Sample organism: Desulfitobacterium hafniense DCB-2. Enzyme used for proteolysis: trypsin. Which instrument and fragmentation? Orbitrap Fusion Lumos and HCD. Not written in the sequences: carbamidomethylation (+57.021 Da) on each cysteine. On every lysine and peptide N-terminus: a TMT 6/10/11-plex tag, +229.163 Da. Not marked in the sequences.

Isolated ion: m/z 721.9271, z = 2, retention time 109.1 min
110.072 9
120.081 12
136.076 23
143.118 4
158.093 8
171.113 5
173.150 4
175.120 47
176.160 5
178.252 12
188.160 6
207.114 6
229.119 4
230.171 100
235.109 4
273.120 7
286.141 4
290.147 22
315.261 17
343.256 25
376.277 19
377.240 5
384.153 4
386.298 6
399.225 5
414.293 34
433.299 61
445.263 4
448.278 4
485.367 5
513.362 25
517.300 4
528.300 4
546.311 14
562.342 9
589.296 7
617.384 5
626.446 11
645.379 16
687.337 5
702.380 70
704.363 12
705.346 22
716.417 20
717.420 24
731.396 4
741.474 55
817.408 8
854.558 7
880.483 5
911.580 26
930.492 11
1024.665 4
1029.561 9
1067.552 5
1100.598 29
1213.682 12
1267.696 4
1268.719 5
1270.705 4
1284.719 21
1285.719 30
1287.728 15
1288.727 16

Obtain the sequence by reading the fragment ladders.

In neutral form, the 2+ precursor at m/z 721.9271 has a mass of 1441.840 Da.

y ions: C-terminus first, starting mass water plus a proton (19.018):
y1 175.120: +156.102 = R
y2 290.147: +115.027 = D
y? 589.296: +299.149 = possibly L/I + W (order not shown)
y? 702.380: +113.084 = L/I
y? 817.408: +115.028 = D
y? 930.492: +113.084 = L/I
y? 1029.561: +99.069 = V
y? 1100.598: +71.037 = A
Remainder from the last y ion to MH+: 342.25 = L/I with the terminal +229.16

The b series goes from the N-terminus, and its starting value is a proton (1.007):
b1 343.256: +342.249 = L/I with the terminal +229.16
b2 414.293: +71.037 = A
b3 513.362: +99.069 = V
b4 626.446: +113.084 = L/I
b5 741.474: +115.028 = D
b6 854.558: +113.084 = L/I
b7 911.580: +57.022 = G
b8 1024.665: +113.085 = L/I
The gap from the last b ion to the whole peptide (MH+, less water) is 400.17, which corresponds to an open gap

Joining the ladders at b 1024.665 and y 290.147: 129.04 = E

matched_peptide = LAVLDLGLEDR; calculated_mass = 1441.834 Da. Telling L from I takes more than these masses.

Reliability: 99%
Peak identities:
* 175.120 = y1
* 290.147 = y2
* 589.296 = y5
* 702.380 = y6
* 817.408 = y7
* 930.492 = y8
* 1029.561 = y9
* 1100.598 = y10
* 343.256 = b1
* 414.293 = b2
* 513.362 = b3
* 626.446 = b4
* 741.474 = b5
* 854.558 = b6
* 911.580 = b7
* 1024.665 = b8
* 158.093 = y1-17
* 273.120 = y2-17
* 315.261 = a1
* 386.298 = a2
* 485.367 = a3
* 143.118 = internal AV-28
* 171.113 = internal AV
* 229.119 = internal LD
* 286.141 = internal DLG
* 399.225 = internal AVLD
* 230.171 = intact tag